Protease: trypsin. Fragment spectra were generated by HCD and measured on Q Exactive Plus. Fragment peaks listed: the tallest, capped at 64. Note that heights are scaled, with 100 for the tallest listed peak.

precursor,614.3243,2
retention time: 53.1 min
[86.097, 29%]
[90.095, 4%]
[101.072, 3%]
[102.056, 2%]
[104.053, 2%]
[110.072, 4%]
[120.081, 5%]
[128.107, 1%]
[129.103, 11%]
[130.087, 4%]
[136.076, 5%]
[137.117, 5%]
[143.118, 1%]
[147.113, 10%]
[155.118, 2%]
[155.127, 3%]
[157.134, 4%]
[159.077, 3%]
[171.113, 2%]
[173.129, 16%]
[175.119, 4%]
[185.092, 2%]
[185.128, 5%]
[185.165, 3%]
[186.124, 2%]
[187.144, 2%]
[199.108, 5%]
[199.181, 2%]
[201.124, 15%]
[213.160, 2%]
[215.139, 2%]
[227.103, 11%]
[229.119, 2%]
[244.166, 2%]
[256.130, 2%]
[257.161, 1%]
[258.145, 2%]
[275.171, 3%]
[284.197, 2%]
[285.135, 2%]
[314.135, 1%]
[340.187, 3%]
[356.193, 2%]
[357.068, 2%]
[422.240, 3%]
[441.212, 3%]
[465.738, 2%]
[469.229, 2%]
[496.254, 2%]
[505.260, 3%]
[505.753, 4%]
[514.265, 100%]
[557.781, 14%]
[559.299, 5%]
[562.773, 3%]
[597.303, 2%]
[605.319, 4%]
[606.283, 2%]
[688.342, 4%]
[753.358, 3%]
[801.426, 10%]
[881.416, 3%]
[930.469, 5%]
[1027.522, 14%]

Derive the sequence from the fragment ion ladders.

Precursor: m/z 614.3243; charge: 2+; neutral mass: 1226.634 Da.

The y ions, taken from the C-terminus, build up from water plus a proton (19.018):
y1 147.113: +128.095 = K
y2 275.171: +128.058 = Q
y3 422.240: +147.069 = F
y4 559.299: +137.059 = H
y5 688.342: +129.043 = E
y6 801.426: +113.084 = L/I
y7 930.469: +129.043 = E
y8 1027.522: +97.053 = P
MH+ - last y ion: 200.12 = possibly L/I + S, or T + V (order not shown)

These singly charged ions give only part of the sequence: [gap 200.12]PELEHFQK. L is written for L/I.

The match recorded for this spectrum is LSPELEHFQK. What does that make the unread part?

200.12: LS, 200.116 by calculation
Whole peptide: calculated 1226.630 Da, measured 1226.634.

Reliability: 0.99
Peak annotations:
514.265 y8²⁺
86.097 Imm-L/I
173.129 a2
201.124 b2
1027.522 y8
557.781 y9²⁺
129.103 y1-H2O
227.103 internal PE
801.426 y6
147.113 y1
199.108 internal PE-CO
120.081 Imm-F
559.299 y4
930.469 y7
110.072 Imm-H
688.342 y5
130.087 y1-NH3
605.319 parent-H2O²⁺
505.753 y8-NH3²⁺
422.240 y3
505.260 y8-H2O²⁺
101.072 Imm-Q
753.358 internal PELEHF
340.187 internal PEL
275.171 y2
258.145 y2-NH3
102.056 Imm-E
465.738 y7²⁺
185.092 internal SP
469.229 internal PELE
285.135 internal HF
314.135 internal SPE
257.161 y2-H2O